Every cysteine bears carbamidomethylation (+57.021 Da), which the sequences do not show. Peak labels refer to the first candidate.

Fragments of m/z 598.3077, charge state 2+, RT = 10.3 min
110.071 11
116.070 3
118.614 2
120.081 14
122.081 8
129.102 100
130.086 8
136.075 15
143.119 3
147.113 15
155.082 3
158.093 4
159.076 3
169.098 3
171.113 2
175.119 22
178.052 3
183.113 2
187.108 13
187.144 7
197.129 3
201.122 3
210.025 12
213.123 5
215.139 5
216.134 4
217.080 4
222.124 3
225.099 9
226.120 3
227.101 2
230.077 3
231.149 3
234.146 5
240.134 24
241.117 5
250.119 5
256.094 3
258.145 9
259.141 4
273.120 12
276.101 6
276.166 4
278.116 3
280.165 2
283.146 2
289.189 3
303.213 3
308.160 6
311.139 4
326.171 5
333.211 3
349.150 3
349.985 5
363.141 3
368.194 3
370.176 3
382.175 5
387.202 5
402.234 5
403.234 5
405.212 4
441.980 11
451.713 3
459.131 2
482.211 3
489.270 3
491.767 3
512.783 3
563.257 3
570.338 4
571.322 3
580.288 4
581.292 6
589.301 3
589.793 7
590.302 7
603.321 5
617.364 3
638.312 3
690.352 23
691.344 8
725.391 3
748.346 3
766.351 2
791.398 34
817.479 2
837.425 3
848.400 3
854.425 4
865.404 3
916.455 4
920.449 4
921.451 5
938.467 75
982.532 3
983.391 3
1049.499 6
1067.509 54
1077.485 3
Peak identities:
m/z 175.119: y1 +R
m/z 276.166: y2 +T
m/z 603.321: y5 +NNV
m/z 690.352: y6 +S
m/z 791.398: y7 +T
m/z 938.467: y8 +F
m/z 1067.509: y9 +E
m/z 258.145: b2 +KE
m/z 405.212: b3 +F
m/z 920.449: b8
m/z 158.093: y1-NH3
m/z 259.141: y2-NH3
m/z 1049.499: y9-H2O
m/z 240.134: b2-H2O
m/z 241.117: b2-NH3
m/z 387.202: b3-H2O
m/z 589.301: prec-H2O²⁺
m/z 589.793: prec-NH3²⁺
m/z 183.113: internal VT-H2O
m/z 201.122: internal VT
m/z 120.081: F immonium
Top candidate: KEFTSNNVTR
Confidence: 99%
Also possible: -
Chemical formula: C50H82N16O18
Matched intensity: 41%
Bonds covered: 7 of 9
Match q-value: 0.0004
Residues the ladder does not order: N6-V8

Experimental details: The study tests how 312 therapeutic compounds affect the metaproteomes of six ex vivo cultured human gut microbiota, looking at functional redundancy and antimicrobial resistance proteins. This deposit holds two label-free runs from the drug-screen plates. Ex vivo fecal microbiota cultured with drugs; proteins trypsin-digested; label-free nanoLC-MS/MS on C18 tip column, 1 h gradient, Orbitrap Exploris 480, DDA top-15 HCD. Experimental condition: organism: human gut metagenome; material: feces (ex vivo cultured gut microbiota). Enzyme used for proteolysis: trypsin. Acquisition details: instrument Orbitrap Exploris 480, fragmentation HCD.